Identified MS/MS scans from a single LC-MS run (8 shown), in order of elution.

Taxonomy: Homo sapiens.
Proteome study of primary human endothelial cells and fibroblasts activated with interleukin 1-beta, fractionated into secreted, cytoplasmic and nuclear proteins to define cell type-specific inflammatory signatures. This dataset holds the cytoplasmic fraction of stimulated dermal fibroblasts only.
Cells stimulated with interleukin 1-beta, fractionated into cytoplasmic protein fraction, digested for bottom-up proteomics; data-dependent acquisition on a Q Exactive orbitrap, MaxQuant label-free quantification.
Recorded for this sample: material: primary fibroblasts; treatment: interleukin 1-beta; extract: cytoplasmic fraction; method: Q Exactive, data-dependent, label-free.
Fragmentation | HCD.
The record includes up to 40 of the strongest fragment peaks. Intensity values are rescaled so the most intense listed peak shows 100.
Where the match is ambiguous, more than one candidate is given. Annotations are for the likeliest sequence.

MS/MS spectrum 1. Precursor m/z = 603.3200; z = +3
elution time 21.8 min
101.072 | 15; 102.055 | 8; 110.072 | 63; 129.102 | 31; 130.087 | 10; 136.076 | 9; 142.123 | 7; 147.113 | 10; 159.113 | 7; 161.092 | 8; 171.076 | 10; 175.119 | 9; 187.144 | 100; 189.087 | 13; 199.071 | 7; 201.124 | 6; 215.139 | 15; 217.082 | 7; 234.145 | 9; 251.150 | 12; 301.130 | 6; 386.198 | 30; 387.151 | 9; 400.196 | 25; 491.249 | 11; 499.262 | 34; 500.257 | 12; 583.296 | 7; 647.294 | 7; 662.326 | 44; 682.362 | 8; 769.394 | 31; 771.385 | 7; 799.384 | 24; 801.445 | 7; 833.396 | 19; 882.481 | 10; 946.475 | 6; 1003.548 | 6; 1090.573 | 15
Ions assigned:
E immonium 102.06
H immonium 110.07
y1-H2O 129.10
y1-NH3 130.09
y1 147.11
a2 187.14
b2 215.14
y7 801.45
y9 1003.55
y10 1090.57
Possible identities:
1) TITSESVSTTTTTHITK (prob. 0.90)
Precursor error: +9.4 ppm
From protein: Band 4.1-like protein 2 (EPB41L2, O43491)
Position in protein: 927-943
Species: Homo sapiens
Precursor neutral mass: 1806.938 Da

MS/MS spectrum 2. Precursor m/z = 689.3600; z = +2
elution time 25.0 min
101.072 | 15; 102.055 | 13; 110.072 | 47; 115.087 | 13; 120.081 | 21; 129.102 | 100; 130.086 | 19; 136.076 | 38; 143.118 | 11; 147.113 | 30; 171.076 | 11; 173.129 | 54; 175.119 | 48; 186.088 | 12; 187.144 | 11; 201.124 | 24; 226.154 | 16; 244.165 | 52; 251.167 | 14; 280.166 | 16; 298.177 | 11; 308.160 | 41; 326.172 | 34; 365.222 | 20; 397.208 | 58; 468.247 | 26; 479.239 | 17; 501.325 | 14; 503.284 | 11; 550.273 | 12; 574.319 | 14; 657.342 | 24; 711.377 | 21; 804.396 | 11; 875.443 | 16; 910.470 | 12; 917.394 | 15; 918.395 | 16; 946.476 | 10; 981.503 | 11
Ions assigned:
Q immonium 101.07
H immonium 110.07
y1-H2O 129.10
y1-NH3 130.09
y1 147.11
y2-H2O 226.15
y2 244.17
a3 298.18
b3-H2O 308.16
b3 326.17
b4 397.21
b5 468.25
y5 503.28
y6 574.32
y7 711.38
b8 804.40
b9 875.44
y9 910.47
b10 946.48
y10 981.50
Possible identities:
1) (pyro)-QTIAAAQHAASTPK (prob. 0.99)
Precursor error: +0.4 ppm
From protein: Talin-1 (TLN1, Q9Y490)
Position in protein: 930-943
Species: Homo sapiens
Precursor neutral mass: 1376.705 Da

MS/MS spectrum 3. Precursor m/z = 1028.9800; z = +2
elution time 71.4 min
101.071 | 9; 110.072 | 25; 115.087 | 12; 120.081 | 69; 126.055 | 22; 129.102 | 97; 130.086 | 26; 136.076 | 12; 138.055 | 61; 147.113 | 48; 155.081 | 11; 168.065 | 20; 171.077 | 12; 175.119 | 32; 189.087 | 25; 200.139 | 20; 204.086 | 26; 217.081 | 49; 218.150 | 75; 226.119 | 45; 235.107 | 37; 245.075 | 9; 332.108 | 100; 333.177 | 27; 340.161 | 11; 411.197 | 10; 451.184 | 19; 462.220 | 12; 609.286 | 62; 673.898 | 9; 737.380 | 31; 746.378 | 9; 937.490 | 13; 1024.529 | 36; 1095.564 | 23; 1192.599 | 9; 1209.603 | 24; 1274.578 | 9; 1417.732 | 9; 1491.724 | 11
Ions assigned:
Q immonium 101.07
F immonium 120.08
y1-H2O 129.10
y1-NH3 130.09
y1 147.11
int(GP) 155.08
a2 189.09
y2-H2O 200.14
b2 217.08
y2 218.15
int(PQ) 226.12
int(FS) 235.11
int(ED) 245.08
b3 332.11
y3 333.18
int(PQN) 340.16
int(PQNA) 411.20
y4 462.22
y5 609.29
y6 737.38
y14++ 746.38
y8 937.49
y9 1024.53
y10 1095.56
y11 1209.60
Possible identities:
1) SEDFSGPQNASSLKFEDAK (prob. 0.99)
Precursor error: +3.4 ppm
From protein: Calpastatin (CAST, P20810)
Position in protein: 516-534
Species: Homo sapiens
Precursor neutral mass: 2055.945 Da

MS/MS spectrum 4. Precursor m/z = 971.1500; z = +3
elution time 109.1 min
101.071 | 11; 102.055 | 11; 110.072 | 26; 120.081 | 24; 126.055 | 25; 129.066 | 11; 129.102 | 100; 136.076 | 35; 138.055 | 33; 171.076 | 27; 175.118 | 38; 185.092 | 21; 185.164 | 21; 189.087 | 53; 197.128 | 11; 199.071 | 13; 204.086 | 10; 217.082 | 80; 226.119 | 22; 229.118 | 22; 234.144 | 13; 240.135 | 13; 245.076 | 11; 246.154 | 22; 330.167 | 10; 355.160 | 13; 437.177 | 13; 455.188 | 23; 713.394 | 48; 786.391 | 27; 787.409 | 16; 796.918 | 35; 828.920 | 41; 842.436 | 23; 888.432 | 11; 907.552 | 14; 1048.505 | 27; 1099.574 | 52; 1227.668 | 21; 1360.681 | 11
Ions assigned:
a2 101.07
E immonium 102.06
b2 129.07
y1 175.12
y2 246.15
int(TVE) 330.17
int(EPQ) 355.16
b6-H2O 455.19
y6 713.39
y15-CH4SO++ 796.92
y15++ 828.92
y7 842.44
y10 1099.57
y11 1227.67
Possible identities:
1) GAGTGEVEVVIQDPM(ox)GQKGTVEPQLEAR (prob. 0.90)
Precursor error: -3.8 ppm
From protein: Filamin-A (FLNA, P21333)
Position in protein: 410-437
Species: Homo sapiens
Precursor neutral mass: 2910.428 Da

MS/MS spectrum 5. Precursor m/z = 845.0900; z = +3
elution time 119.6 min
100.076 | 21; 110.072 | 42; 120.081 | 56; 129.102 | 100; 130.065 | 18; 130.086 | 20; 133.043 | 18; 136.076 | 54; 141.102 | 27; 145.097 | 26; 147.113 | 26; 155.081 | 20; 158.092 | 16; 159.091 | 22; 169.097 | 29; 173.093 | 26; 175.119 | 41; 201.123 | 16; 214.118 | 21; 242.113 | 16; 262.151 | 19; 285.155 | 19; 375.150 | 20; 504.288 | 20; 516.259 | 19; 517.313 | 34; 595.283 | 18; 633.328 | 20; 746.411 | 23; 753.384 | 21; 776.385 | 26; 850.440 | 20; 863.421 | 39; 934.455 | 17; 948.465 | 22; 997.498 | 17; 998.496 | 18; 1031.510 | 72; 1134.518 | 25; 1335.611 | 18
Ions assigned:
y1-H2O 129.10
y1-NH3 130.09
a2 145.10
y1 147.11
b2-H2O 155.08
b2 173.09
b3-H2O 242.11
int(VNA) 285.16
b4 375.15
y4 504.29
y5 633.33
y6 746.41
y8 948.47
y10 1134.52
Possible identities:
1) ATSDLVNAIKADAEGESDLENSRK (prob. 0.90)
Precursor error: +7.0 ppm
From protein: Talin-1 (TLN1, Q9Y490)
Position in protein: 832-855
Species: Homo sapiens
Precursor neutral mass: 2532.248 Da

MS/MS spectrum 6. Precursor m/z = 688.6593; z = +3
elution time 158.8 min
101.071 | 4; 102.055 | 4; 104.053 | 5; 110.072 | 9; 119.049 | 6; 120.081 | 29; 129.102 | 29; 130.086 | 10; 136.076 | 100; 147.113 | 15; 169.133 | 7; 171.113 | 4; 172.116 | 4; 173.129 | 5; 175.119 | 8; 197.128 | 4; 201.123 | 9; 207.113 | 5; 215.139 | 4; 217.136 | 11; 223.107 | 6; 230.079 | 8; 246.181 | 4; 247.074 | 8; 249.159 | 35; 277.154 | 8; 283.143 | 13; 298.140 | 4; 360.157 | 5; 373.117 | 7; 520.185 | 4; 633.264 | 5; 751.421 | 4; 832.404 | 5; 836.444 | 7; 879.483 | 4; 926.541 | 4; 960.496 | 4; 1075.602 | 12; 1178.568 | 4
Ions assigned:
E immonium 102.06
M immonium 104.05
y1-H2O 129.10
y1-NH3 130.09
Y immonium 136.08
y1 147.11
int(LS-CO) 173.13
int(LS) 201.12
y2 246.18
int(MD) 247.07
a2 249.16
b2 277.15
int(LMD) 360.16
y7 832.40
y8 960.50
y10 1178.57
Possible identities:
1) YLMDLSYSMKDDLENVK (prob. 0.90)
Precursor error: -1.5 ppm
From protein: Integrin beta-1 (ITGB1, P05556)
Position in protein: 147-163
Species: Homo sapiens
Precursor neutral mass: 2062.956 Da

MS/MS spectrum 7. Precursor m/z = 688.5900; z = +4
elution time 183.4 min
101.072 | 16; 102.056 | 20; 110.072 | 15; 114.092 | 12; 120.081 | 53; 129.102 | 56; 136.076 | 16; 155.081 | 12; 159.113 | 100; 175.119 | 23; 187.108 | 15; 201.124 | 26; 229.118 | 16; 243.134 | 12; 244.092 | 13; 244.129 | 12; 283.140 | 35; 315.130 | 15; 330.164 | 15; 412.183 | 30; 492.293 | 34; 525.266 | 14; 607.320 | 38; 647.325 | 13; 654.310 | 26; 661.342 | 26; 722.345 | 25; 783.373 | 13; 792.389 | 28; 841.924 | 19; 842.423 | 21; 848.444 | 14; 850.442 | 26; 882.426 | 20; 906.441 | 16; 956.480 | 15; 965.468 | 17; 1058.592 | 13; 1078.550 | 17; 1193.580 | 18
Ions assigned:
E immonium 102.06
F immonium 120.08
int(PG) 155.08
a2 159.11
y1 175.12
b2 187.11
int(EV-CO) 201.12
int(EV) 229.12
int(EL) 243.13
int(DK) 244.13
y4 492.29
y5 607.32
y11++ 661.34
y6 722.35
y13++ 792.39
y14++ 841.92
y14++ M+1 842.42
y7 850.44
y15++ 906.44
y8 965.47
y9 1078.55
y10 1193.58
Possible identities:
1) SVPGQ(deam)ELEVEVFDKDLDKDDFLGR (prob. 0.85)
2) SVPGQELEVEVFDKDLDKDDFLGR via the M+1 peak (prob. 0.10)
Either deamidation, or the instrument picked a heavier isotope.
Precursor error: +0.8 ppm
From protein: Extended synaptotagmin-1 (ESYT1, Q9BSJ8)
Position in protein: 710-733
Species: Homo sapiens
Precursor neutral mass: 2750.331 Da

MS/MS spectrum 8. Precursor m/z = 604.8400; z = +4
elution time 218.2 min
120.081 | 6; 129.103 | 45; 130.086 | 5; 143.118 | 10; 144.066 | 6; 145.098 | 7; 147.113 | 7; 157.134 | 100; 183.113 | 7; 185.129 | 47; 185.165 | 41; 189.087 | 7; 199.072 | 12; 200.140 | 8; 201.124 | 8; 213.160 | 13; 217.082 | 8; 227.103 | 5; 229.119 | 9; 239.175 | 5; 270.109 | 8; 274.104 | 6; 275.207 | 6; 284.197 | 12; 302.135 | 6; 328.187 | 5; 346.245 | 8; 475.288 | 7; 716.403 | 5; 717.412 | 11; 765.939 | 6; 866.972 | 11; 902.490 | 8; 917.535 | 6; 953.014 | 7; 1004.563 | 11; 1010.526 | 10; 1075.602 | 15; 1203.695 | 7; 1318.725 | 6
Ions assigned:
y1-H2O 129.10
y1-NH3 130.09
y1 147.11
a2 157.13
int(SL-H2O) 183.11
b2 185.13
int(IV-CO) 185.17
int(DT-CO) 189.09
int(DT-H2O) 199.07
int(KA) 200.14
int(SL) 201.12
int(IV) 213.16
int(DT) 217.08
int(LD) 229.12
int(ASD) 274.10
y2 275.21
b3 284.20
int(SDV) 302.14
int(VLD) 328.19
y3 346.25
y4 475.29
y13++ 716.40
y6 717.41
y14++ 765.94
y16++ 866.97
y17++ 902.49
y8 917.54
y18++ 953.01
y9 1004.56
y19++ 1010.53
y10 1075.60
y11 1203.70
y12 1318.73
Possible identities:
1) AIVLDTASDVLDKASSLIEEAKK (prob. 0.90)
Precursor error: +8.3 ppm
From protein: Talin-1 (TLN1, Q9Y490)
Position in protein: 1149-1171
Species: Homo sapiens
Precursor neutral mass: 2415.331 Da